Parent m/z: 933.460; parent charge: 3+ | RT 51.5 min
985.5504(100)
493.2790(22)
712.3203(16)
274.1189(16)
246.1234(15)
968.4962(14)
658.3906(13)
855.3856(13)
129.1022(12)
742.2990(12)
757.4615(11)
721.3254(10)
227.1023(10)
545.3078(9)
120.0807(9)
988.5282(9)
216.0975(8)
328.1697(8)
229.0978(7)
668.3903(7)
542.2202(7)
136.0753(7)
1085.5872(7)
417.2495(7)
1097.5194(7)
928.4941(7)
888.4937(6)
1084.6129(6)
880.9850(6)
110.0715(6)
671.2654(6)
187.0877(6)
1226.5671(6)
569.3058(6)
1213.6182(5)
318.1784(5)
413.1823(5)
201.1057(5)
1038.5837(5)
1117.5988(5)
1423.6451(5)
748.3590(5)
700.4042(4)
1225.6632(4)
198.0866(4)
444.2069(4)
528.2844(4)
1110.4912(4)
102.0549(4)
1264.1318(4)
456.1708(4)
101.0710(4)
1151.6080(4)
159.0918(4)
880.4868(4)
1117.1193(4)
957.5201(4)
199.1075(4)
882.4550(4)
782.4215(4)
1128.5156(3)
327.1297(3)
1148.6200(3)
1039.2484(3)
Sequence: SWPEWEEALLEENTVPMVIQVNGK
Estimated probability: 0.90
Formula: C126H192N30O40S | Calculated monoisotopic mass: 2797.3633 Da | Bond coverage: 10 of 23 | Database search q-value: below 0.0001 | Source protein: Leucine--tRNA ligase (leuS, B2UM29) | Protein positions: 783-806 | Taxon: Akkermansia muciniphila | Stretches of unproven order: S1-W2, P3-L9, L10-T14, N22-K24
What each peak is: [(985.5504, "y9"), (493.2790, "y9++"), (274.1189, "b2"), (246.1234, "a2"), (658.3906, "y6"), (129.1022, "y1-H2O"), (757.4615, "y7"), (227.1023, "internal PE"), (545.3078, "y5"), (216.0975, "internal NT"), (328.1697, "internal VPM"), (417.2495, "y4"), (888.4937, "y8"), (1084.6129, "y10"), (671.2654, "internal PEWEE"), (318.1784, "y3"), (413.1823, "internal WPE"), (198.0866, "internal NT-H2O"), (444.2069, "internal ENTV"), (528.2844, "y5-NH3"), (1110.4912, "b9-H2O"), (102.0549, "imm(E)"), (101.0710, "imm(Q)"), (159.0918, "imm(W)"), (199.1075, "internal PE-CO"), (1128.5156, "b9")]

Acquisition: Biological source: Akkermansia muciniphila ATCC BAA-835. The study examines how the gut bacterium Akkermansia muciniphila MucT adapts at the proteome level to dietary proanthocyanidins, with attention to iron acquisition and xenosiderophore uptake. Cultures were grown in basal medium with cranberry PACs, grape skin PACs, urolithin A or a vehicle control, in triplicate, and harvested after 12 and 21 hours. Sample details: strain: MucT (ATCC BAA-835); material: cells; medium: basal medium; treatment: vehicle control; time: 21 h. The proteins were cleaved with trypsin. Instrument: Orbitrap Exploris 480 (fragmentation by HCD).